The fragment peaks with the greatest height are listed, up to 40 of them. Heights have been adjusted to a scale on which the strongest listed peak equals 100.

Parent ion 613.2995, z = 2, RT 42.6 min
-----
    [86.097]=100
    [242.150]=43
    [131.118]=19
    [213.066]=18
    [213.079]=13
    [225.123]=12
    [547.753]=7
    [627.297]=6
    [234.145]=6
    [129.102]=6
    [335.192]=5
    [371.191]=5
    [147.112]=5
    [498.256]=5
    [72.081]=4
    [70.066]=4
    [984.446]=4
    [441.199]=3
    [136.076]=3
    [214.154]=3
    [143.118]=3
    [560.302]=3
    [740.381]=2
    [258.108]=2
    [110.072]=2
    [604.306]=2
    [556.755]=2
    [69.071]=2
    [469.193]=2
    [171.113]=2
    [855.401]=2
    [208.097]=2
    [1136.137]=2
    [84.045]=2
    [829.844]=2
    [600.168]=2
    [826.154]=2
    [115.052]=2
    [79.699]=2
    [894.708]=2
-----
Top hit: IQEDIEYTSK
Estimated confidence: 99%
Monoisotopic mass: 1224.5874 Da | Error: -2.4 ppm | Explained intensity: 71% | Bonds covered: 9 of 9 | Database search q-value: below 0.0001 | Protein match: Actin cytoskeleton-regulatory complex protein PAN1 (CNAG_07718, J9VV31) | Position in protein: 433-442 | Species: Cryptococcus neoformans | Residues whose order the peaks leave open: none
Marked peaks: 147.11 [y1], 234.15 [y2], 335.19 [y3], 498.26 [y4], 627.30 [y5], 740.38 [y6], 855.40 [y7], 984.45 [y8], 556.76 [y9(2+)], 242.15 [b2], 371.19 [b3], 129.10 [y1-H2O], 547.75 [y9-H2O(2+)], 225.12 [b2-NH3], 469.19 [b4-NH3], 214.15 [a2], 258.11 [internal-QE], 84.05 [imm(E-H2O)], 86.10 [imm(L/I)], 136.08 [imm(Y)]

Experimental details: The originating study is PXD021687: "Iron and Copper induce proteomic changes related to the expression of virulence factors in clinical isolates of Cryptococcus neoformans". Taxonomy: Cryptococcus neoformans VNI. Recorded for this sample: strain: clinical isolate 2807 (VNI); material: cytoplasmic protein extract of yeast cells; medium: minimal medium. Digestion: trypsin. Instrument for these spectra: Q Exactive HF.